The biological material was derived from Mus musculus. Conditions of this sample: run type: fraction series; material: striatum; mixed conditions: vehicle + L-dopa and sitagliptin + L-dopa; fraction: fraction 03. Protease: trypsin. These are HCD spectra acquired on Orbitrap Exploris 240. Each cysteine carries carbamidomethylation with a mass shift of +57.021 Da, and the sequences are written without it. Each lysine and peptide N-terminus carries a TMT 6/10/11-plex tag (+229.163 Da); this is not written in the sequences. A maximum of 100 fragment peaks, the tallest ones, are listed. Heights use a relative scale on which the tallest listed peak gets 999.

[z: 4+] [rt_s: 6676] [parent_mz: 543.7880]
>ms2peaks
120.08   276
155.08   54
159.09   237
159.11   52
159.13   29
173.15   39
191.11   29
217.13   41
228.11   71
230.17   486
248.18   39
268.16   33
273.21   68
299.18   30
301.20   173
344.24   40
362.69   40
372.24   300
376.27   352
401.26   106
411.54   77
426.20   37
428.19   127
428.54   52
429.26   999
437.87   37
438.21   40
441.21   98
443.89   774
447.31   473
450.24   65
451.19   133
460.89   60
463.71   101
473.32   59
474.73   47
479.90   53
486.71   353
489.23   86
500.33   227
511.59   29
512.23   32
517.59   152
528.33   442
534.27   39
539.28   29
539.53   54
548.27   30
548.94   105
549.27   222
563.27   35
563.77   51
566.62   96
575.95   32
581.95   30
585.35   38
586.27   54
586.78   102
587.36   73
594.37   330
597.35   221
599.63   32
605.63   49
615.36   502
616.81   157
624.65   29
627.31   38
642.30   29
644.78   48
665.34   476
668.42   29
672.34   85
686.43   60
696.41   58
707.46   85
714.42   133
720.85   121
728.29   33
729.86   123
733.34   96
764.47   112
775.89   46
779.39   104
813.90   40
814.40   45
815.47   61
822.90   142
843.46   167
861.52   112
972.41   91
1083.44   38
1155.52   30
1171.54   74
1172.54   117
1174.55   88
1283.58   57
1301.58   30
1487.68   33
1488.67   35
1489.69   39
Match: no reliable match